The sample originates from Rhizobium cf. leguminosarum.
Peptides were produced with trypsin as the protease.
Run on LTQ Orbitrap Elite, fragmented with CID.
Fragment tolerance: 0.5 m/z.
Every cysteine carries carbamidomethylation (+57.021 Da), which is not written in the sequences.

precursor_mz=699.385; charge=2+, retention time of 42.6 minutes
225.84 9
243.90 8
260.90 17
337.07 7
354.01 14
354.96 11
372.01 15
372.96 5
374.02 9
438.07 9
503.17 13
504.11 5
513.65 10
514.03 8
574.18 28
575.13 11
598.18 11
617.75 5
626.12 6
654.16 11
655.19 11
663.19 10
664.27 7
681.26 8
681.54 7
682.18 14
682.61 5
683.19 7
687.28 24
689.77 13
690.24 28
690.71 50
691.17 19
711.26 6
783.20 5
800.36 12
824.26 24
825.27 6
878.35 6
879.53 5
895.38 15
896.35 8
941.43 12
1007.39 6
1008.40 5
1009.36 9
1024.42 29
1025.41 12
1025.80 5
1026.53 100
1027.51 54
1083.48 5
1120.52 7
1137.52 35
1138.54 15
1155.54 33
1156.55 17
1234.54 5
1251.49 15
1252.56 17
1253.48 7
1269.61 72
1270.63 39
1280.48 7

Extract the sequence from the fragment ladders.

Precursor neutral mass is 1396.755 Da (m/z 699.385, charge state 2+).

y ladder from the C-terminus, baseline water + proton = 19.018:
y2 260.90: +241.88 = a gap consistent with E + L/I, or K/Q + N
y3 374.02: +113.12 = L/I
y4 503.17: +129.15 = E
y5 574.18: +71.01 = A
y6 687.28: +113.10 = L/I
y7 800.36: +113.08 = L/I
y9 1026.53: +226.17 = a gap consistent with E + P, or L/I + L/I
y10 1155.54: +129.01 = E
y11 1269.61: +114.07 = N
Between the last y ion and the whole peptide (MH+): 128.15 = K/Q

In the b series, reading runs from the N-terminus and begins at a proton (1.007):
b 372.01: +371.00 = unidentified residues
b 598.18: +226.17 = a gap consistent with E + P, or L/I + L/I
b 711.26: +113.08 = L/I
b 824.26: +113.00 = L/I
b 895.38: +71.12 = A
b 1024.42: +129.04 = E
b 1137.52: +113.10 = L/I
b 1251.49: +113.97 = N
From the last b ion up to MH+ less water: 128.26 = K/Q

The steps fix (K/Q)NE[gap 226.17]LLAELN(K/Q), where a mass stands for residues that they leave open. Read L as L or I.

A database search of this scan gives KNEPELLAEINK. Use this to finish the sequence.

Gap 226.17 -> PE (226.095)
The whole peptide comes to 1396.756 Da, against 1396.755 measured.

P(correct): 99%
Ion assignments:
y2 260.90
b3-H2O 354.01
b3 372.01
b3 isotope 372.96
y3 374.02
y4 503.17
y4 isotope 504.11
y9^2 513.65
y5 574.18
y5 isotope 575.13
b5 598.18
y6 687.28
prec-H2O^2 690.71
b6 711.26
y7 800.36
b7 824.26
b7 isotope 825.27
b8-NH3 878.35
b8 895.38
b8 isotope 896.35
b9-NH3 1007.39
y9-NH3 1009.36
b9 1024.42
b9 isotope 1025.41
y9 1026.53
y9 isotope 1027.51
b10-NH3 1120.52
b10 1137.52
y10 1155.54
y10 isotope 1156.55
b11-NH3 1234.54
b11 1251.49
y11-NH3 1252.56
y11-NH3 isotope 1253.48
y11 1269.61
y11 isotope 1270.63